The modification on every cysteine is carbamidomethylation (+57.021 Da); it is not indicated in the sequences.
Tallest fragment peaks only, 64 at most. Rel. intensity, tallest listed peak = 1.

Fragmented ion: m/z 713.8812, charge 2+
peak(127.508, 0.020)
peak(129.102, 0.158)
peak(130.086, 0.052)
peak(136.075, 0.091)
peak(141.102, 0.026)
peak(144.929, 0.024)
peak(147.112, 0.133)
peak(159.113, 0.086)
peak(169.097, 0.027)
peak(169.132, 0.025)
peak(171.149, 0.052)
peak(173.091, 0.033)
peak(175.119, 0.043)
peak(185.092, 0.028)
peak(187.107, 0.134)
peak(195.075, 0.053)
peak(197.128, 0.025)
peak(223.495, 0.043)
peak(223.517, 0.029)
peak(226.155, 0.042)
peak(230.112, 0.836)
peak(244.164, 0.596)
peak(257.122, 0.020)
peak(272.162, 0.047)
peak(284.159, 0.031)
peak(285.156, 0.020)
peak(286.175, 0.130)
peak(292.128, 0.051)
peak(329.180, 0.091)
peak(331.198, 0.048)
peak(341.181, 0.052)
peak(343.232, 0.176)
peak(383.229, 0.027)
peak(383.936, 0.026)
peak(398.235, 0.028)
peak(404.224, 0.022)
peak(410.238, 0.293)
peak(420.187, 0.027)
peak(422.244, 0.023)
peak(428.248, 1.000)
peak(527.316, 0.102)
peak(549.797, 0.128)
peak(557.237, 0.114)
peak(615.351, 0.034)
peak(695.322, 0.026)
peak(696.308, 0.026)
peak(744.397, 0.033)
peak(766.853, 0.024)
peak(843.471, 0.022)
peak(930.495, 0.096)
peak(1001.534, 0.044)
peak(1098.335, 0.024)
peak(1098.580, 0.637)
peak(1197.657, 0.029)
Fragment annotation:
ion	m/z
y1	175.119
b2	230.112
b3	329.180
y10^2	549.797
y5	615.351
y6	744.397
y7	843.471
y8	930.495
y9	1001.534
y10	1098.580
y11	1197.657
Best hit: TQVPASVESQKPR (almost certain)
Molecular formula: C60H103N19O21 | Theoretical neutral mass: 1425.7576 Da | Intensity explained: 33% | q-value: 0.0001 | Protein match: BBSome complex member BBS4 (Bbs4, Q8C1Z7) | Protein's organism: Mus musculus | Observed mass: 1425.748 Da

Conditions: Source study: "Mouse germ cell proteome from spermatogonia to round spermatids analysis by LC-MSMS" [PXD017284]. In terms of species, the sample is from Mus musculus. Conditions of this sample: material: male germ cells; fraction: fraction 2. Digestion protease: trypsin. Which instrument and fragmentation? Q Exactive HF and HCD.